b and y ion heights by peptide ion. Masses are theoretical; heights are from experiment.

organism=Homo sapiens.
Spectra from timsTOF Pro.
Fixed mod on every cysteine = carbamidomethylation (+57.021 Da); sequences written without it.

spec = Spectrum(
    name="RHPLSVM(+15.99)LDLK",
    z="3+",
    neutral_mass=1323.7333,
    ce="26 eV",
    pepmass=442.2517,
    mz_values=[260.1969,294.1673,375.2238,391.2201,419.2236,475.7657,488.3079,504.3041,516.2939,591.3362,635.3433,690.4045,734.4117,821.4437,934.5278],
    intensity_values=[48,100,24,23,22,9,16,51,19,38,34,31,41,54,30],
    assignment=["y2+","b2+","y3+","b3+","b7++","b8++","y4+","b4+","y9++","b5+","y5+","b6+","y6+","y7+","y8+"]
)

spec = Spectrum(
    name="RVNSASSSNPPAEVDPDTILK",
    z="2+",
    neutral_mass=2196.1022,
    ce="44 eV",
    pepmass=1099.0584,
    mz_values=[474.3286,528.2889,615.3209,686.4083,801.4352,900.5037,903.4279,1000.4807,1100.5834,1297.6132,1511.7085],
    intensity_values=[75,75,68,65,37,60,96,46,100,96,19],
    assignment=["y4+","b5+","b6+","y6+","y7+","y8+","b9+","b10+","y10+","b13+","b15+"]
)

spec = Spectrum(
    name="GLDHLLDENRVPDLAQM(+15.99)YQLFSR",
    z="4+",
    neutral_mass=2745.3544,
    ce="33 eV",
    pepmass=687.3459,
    mz_values=[262.1510,325.6847,382.7005,407.2163,409.2194,423.1987,480.7340,522.3035,536.2827,582.2938,631.8280,649.3668,650.3621,680.3544,737.8679,764.3937,794.4099,813.4254,829.9285,893.4363,893.9578,927.4700,960.4608,967.4755,1049.5048,1088.5193,1113.0364,1262.6488],
    intensity_values=[30,31,46,21,30,19,30,92,31,27,43,11,100,33,99,12,20,80,74,24,31,20,25,23,23,11,23,11],
    assignment=["y2+","y5++","b7++","y6++","y3+","b4+","y7++","y4+","b5+","b10++","b11++","b6+","y5+","b12++","b13++","b7+","b14++","y6+","b15++","b8+","b16++","y15++","y7+","b17++","y17++","y8+","b19++","b11+"]
)

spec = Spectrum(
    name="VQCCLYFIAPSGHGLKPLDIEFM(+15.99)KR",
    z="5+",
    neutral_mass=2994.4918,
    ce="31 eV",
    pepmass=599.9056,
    mz_values=[228.1343,303.2139,388.1649,420.2258,450.2493,534.2813,548.1956,582.8077,597.3177,646.8552,661.2796,703.3972,726.3604,731.9080,800.4374,824.3430,828.9481,839.4444,872.4642,920.9905,954.4713,956.5091,971.4114,1067.5554,1086.5853,1164.6082,1292.7031],
    intensity_values=[29,32,62,30,26,47,100,49,64,22,55,46,71,40,38,52,28,30,31,25,27,37,5,16,19,19,15],
    assignment=["b2+","y2+","b3+","y6++","y3+","y8++","b4+","y9++","y4+","y10++","b5+","y11++","y5+","y12++","y13++","b6+","y14++","y6+","y15++","y16++","y7+","y17++","b7+","y8+","y19++","y9+","y10+"]
)

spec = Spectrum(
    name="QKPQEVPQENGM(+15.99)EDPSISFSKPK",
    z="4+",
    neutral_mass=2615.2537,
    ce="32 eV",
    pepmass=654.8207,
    mz_values=[244.1656,303.6841,355.6952,372.2605,459.2926,468.2509,495.7846,606.3610,611.3148,618.3044,691.3370,693.3930,710.3832,719.8478,776.8692,806.4771,807.4359,841.3905,953.9462,990.5618,1064.5371,1234.6313],
    intensity_values=[18,34,47,35,32,54,52,12,26,28,45,100,39,20,10,11,24,32,33,33,22,10],
    assignment=["y2+","y5++","b6++","y3+","y4+","b8++","y9++","y5+","b5+","b11++","y12++","y6+","b6+","y13++","y14++","y7+","b7+","y15++","y17++","y9+","b9+","y11+"]
)

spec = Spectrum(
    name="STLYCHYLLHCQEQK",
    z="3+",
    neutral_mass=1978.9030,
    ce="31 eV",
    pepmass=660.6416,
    mz_values=[302.1711,404.2140,415.1847,463.1973,465.2344,519.7393,528.2687,532.2726,609.8004,644.8108,678.3299,692.3032,758.3452,762.3239,788.8554,829.3621,839.8769,853.3767,896.4189,925.3873,942.4462,946.9427,1038.4713,1055.5303,1218.5936],
    intensity_values=[35,32,58,28,30,29,36,35,38,36,64,51,68,6,46,35,100,30,54,6,25,12,46,18,32],
    assignment=["b3+","y3+","y6++","b7++","b4+","b8++","y8++","y4+","y9++","b10++","y10++","y5+","y11++","b6+","b12++","y6+","y12++","b13++","y13++","b7+","y7+","y14++","b8+","y8+","y9+"]
)

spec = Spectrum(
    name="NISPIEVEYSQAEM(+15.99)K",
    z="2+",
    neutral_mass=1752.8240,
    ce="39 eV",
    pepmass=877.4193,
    mz_values=[315.1663,423.1908,494.2279,622.2865,654.3457,709.3185,753.4141,872.3818,882.4567,1001.4244,1100.4928,1229.5354,1260.6107,1439.6722,1526.7043],
    intensity_values=[70,76,45,47,64,70,100,72,13,25,55,70,45,29,13],
    assignment=["b3+","y3+","y4+","y5+","b6+","y6+","b7+","y7+","b8+","y8+","y9+","y10+","b11+","y12+","y13+"]
)

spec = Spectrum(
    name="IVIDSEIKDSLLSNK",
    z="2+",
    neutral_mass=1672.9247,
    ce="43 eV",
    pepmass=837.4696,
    mz_values=[213.1598,261.1557,326.2438,348.1877,441.2708,461.2718,528.3028,574.3559,657.3454,661.3879,770.4294,776.4149,904.5098,1013.5513,1017.5939,1100.5834,1146.6365,1213.6675,1233.6685,1326.7515,1348.6954,1413.7836,1461.7795],
    intensity_values=[42,51,82,80,67,60,43,31,78,92,53,53,100,10,30,36,47,30,28,66,39,40,25],
    assignment=["b2+","y2+","b3+","y3+","b4+","y4+","b5+","y5+","b6+","y6+","b7+","y7+","y8+","b9+","y9+","b10+","y10+","b11+","y11+","b12+","y12+","b13+","y13+"]
)

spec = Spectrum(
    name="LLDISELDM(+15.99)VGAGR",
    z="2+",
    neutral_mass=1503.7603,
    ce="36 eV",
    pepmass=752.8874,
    mz_values=[227.1754,232.1404,303.1775,342.2024,360.1990,455.2864,459.2674,542.3184,606.3028,671.3610,721.3298,784.4451,834.4138,899.4720,963.4564,1046.5074,1050.4884,1163.5725,1273.6344,1278.5995,1330.6559,1391.6835],
    intensity_values=[11,48,92,100,50,44,26,55,53,57,46,9,73,52,68,9,78,43,38,41,46,21],
    assignment=["b2+","y2+","y3+","b3+","y4+","b4+","y5+","b5+","y6+","b6+","y7+","b7+","y8+","b8+","y9+","b9+","y10+","y11+","b12+","y12+","b13+","y13+"]
)

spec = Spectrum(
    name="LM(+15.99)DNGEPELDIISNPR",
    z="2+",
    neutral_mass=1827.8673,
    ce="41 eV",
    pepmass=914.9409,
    mz_values=[261.1267,272.1717,376.1537,386.2146,473.2467,490.1966,547.2181,586.3307,676.2607,699.4148,773.3134,814.4418,902.3560,927.5258,1015.4401,1056.5684,1130.4670,1153.6212,1243.5511,1282.6637,1339.6852,1356.6351,1568.7551],
    intensity_values=[32,97,27,39,78,24,33,80,100,33,20,30,20,23,25,25,6,71,17,30,11,15,28],
    assignment=["b2+","y2+","b3+","y3+","y4+","b4+","b5+","y5+","b6+","y6+","b7+","y7+","b8+","y8+","b9+","y9+","b10+","y10+","b11+","y11+","y12+","b12+","y14+"]
)

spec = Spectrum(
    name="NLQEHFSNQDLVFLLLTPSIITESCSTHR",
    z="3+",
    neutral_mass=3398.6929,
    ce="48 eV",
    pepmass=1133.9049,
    mz_values=[356.1928,545.7509,607.2653,622.2944,660.2882,663.8073,694.3354,713.3415,744.8592,747.3203,769.3628,786.8757,801.4012,843.4177,856.3948,857.9432,899.9598,956.5018,977.4105,988.0195,1007.0256,1090.4946,1098.4963,1203.5786,1213.5232,1290.6107,1387.6635,1389.7102,1425.6757,1488.7111],
    intensity_values=[59,94,85,27,23,73,73,98,52,57,9,42,100,59,66,10,38,68,23,30,45,10,10,46,17,12,31,49,23,37],
    assignment=["b3+","y9++","b10++","b5+","y5+","b11++","y12++","b12++","y13++","y6+","b6+","b13++","y14++","b14++","b7+","y15++","b15++","b16++","y8+","y17++","b17++","y9+","b9+","y10+","b10+","y11+","y12+","y24++","b12+","y13+"]
)

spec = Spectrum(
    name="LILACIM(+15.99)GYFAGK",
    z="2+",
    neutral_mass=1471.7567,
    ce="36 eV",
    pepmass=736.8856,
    mz_values=[227.1754,340.2595,411.2966,422.2398,571.3272,585.3031,642.3246,789.3600,902.4440,1062.4747,1133.5118,1246.5958],
    intensity_values=[100,46,52,86,48,46,56,46,9,21,60,50],
    assignment=["b2+","b3+","b4+","y4+","b5+","y5+","y6+","y7+","y8+","y9+","y10+","y11+"]
)